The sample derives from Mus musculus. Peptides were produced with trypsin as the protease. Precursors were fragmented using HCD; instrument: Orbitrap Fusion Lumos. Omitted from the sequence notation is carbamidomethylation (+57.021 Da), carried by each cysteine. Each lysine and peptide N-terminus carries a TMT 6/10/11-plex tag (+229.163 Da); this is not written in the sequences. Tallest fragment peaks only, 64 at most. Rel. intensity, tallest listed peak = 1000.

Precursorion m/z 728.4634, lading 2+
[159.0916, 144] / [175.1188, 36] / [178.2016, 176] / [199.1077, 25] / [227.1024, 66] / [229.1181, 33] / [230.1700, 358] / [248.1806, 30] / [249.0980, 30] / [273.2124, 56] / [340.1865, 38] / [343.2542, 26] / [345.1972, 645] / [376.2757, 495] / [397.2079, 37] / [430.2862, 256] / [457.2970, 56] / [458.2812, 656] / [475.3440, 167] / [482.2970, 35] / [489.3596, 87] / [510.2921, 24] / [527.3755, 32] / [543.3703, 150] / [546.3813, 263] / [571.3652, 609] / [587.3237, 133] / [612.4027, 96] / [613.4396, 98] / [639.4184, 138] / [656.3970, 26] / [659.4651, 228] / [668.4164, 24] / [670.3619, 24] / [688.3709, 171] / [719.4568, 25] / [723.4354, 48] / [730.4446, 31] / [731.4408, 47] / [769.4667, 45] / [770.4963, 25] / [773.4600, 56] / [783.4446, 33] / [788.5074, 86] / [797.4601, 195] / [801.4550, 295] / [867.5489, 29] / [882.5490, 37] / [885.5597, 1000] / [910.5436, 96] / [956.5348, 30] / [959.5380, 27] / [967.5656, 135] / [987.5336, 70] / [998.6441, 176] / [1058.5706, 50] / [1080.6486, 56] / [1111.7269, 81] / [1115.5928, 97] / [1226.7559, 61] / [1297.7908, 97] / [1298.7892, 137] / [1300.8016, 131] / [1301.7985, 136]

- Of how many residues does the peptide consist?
  9 residues.

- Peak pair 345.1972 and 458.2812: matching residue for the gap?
  It works out to 113.0840, which fits leucine or isoleucine (L/I) (residue mass 113.0841).

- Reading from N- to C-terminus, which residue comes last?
  Residue: lysine (K).

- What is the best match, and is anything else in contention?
  DILPELGIK (confidence 0.99)

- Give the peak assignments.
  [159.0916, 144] n/a / [175.1188, 36] n/a / [178.2016, 176] n/a / [199.1077, 25] PE-CO internal / [227.1024, 66] PE internal / [229.1181, 33] n/a / [230.1700, 358] intact tag / [248.1806, 30] n/a / [249.0980, 30] n/a / [273.2124, 56] n/a / [340.1865, 38] LPE internal / [343.2542, 26] n/a / [345.1972, 645] b1 / [376.2757, 495] y1 / [397.2079, 37] PELG internal / [430.2862, 256] a2 / [457.2970, 56] n/a / [458.2812, 656] b2 / [475.3440, 167] n/a / [482.2970, 35] n/a / [489.3596, 87] y2 / [510.2921, 24] PELGI internal / [527.3755, 32] n/a / [543.3703, 150] a3 / [546.3813, 263] y3 / [571.3652, 609] b3 / [587.3237, 133] n/a / [612.4027, 96] n/a / [613.4396, 98] n/a / [639.4184, 138] n/a / [656.3970, 26] n/a / [659.4651, 228] y4 / [668.4164, 24] b4 / [670.3619, 24] n/a / [688.3709, 171] n/a / [719.4568, 25] precursor-H2O^2 / [723.4354, 48] n/a / [730.4446, 31] n/a / [731.4408, 47] n/a / [769.4667, 45] a5 / [770.4963, 25] y5-H2O / [773.4600, 56] n/a / [783.4446, 33] n/a / [788.5074, 86] y5 / [797.4601, 195] b5 / [801.4550, 295] n/a / [867.5489, 29] y6-H2O / [882.5490, 37] a6 / [885.5597, 1000] y6 / [910.5436, 96] b6 / [956.5348, 30] n/a / [959.5380, 27] n/a / [967.5656, 135] b7 / [987.5336, 70] n/a / [998.6441, 176] y7 / [1058.5706, 50] n/a / [1080.6486, 56] b8 / [1111.7269, 81] y8 / [1115.5928, 97] n/a / [1226.7559, 61] n/a / [1297.7908, 97] n/a / [1298.7892, 137] n/a / [1300.8016, 131] n/a / [1301.7985, 136] n/a
Likely interfering peptide: LEDTLWAGLTDQHVK (3+, m/z 728.74): y2 at 475.3440, b3 at 587.3237, y3 at 612.4027, b4 at 688.3709, b5 at 801.4550, y6 at 956.5348, b6 at 987.5336, b7 at 1058.5706, b8 at 1115.5928